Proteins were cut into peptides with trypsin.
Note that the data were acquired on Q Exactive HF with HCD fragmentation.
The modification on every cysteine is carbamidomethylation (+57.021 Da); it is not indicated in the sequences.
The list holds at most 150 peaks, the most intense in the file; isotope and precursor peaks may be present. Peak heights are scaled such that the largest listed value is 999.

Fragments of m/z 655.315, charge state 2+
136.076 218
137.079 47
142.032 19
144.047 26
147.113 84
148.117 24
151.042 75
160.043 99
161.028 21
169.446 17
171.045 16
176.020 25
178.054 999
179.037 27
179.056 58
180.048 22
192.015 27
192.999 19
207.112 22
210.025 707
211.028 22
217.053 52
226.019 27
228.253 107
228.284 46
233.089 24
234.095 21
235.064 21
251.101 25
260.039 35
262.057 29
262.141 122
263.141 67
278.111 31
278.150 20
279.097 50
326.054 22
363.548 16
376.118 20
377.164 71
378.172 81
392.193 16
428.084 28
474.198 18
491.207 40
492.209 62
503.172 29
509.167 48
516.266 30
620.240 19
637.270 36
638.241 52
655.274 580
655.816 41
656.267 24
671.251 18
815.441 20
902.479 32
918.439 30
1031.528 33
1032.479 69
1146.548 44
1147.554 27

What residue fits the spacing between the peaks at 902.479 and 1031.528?
Gap 129.049: glutamate (E), residue mass 129.043.

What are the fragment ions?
[(147.113, "y1+ +K"), (278.150, "y2+ +M"), (392.193, "y3+ +N"), (815.441, "y7+"), (902.479, "y8+ +S"), (1031.528, "y9+ +E"), (516.266, "y9++"), (1146.548, "y10+ +D"), (279.097, "b2+ +YD"), (918.439, "b8+"), (1032.479, "b9+ +N"), (251.101, "a2+"), (136.076, "imm Y"), (137.079, "imm Y isotope"), (148.117, "y1+ isotope"), (1147.554, "y10+ isotope")]

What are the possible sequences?
YDESGRPINMK, almost certain